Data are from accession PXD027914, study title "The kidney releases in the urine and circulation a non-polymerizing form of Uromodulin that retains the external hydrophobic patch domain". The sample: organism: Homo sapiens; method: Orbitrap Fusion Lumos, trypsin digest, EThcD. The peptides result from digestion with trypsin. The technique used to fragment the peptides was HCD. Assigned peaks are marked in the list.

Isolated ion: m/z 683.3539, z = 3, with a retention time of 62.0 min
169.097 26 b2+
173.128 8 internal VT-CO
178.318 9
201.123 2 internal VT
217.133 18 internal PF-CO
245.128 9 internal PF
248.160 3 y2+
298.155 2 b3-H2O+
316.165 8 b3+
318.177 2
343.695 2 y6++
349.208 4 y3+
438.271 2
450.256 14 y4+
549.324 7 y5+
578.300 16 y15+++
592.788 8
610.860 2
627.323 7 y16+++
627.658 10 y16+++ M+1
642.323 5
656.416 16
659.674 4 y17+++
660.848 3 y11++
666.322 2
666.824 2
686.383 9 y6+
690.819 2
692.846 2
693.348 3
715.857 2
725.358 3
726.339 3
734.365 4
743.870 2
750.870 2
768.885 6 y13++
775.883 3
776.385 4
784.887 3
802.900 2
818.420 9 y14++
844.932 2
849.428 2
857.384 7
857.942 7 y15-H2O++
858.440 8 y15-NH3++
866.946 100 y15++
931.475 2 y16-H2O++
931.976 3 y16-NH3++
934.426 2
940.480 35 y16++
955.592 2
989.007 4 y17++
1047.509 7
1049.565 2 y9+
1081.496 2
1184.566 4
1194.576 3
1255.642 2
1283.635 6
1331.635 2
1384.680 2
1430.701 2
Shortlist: {"APFPVTDRDSYIHVTTTK": "firm"}
Calculated mass: 2047.0375 Da | Share of listed intensity explained: 72% | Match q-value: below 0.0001